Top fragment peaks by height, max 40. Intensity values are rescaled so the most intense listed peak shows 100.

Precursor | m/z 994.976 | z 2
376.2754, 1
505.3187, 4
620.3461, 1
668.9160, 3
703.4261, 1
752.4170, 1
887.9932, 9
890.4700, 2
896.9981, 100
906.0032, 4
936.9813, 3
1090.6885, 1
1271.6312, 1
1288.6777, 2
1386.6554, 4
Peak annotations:
y1 +K[TMT6plex]: 376.2754
y2 +E: 505.3187
y3 +D: 620.3461
y5 +LK[TMT6plex]: 1090.6885
y7^2+ +FV: 668.9160
y8^2+ +S[Phospho]: 752.4170
y10^2+ +FE: 890.4700
y8-H3PO4^2+: 703.4261
b8-H3PO4: 1271.6312
b9-H3PO4: 1386.6554
First choice: [Acetyl]-S[Phospho]FES[Phospho]FVLK[TMT6plex]DEK[TMT6plex]
Confidence: probable, 90%
Modified residues: acetylation on the N-terminus, phosphorylation on S1, phosphorylation on S4, a TMT 6/10/11-plex tag on K8 and a TMT 6/10/11-plex tag on K11 | Elemental formula: C79[13C]8H137N15[15N]2O31P2 | Calculated mass: 1987.9351 Da | Share of listed intensity explained: 15% | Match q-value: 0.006 | From protein: Magnesium transporter (PF3D7_1304200.1, A0A143ZWJ6) | Position in protein: 2-12 | Species: Plasmodium falciparum | Order not fixed by the main ion series: F2-E3, F5-V6, L7-K8

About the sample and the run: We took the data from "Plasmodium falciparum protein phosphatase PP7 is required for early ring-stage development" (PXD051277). The sample was taken from Plasmodium falciparum 3D7. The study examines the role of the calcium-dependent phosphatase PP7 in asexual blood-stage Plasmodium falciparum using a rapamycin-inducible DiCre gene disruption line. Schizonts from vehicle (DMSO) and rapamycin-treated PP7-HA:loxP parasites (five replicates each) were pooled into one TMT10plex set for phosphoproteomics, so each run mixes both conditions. Sample details: strain: 3D7 DiCre PP7-HA:loxP; material: schizonts (saponin-lysed parasite pellet); medium: RPMI 1640 with Albumax II in human erythrocytes; extract: SMOAC phosphopeptide enrichment, basic reversed-phase fractionation; tmt channels: vehicle (DMSO) vs rapamycin-induced PP7 disruption, 5 each; fraction: fraction 4. enzyme=trypsin. Instrument: Orbitrap Eclipse; fragmentation: CID.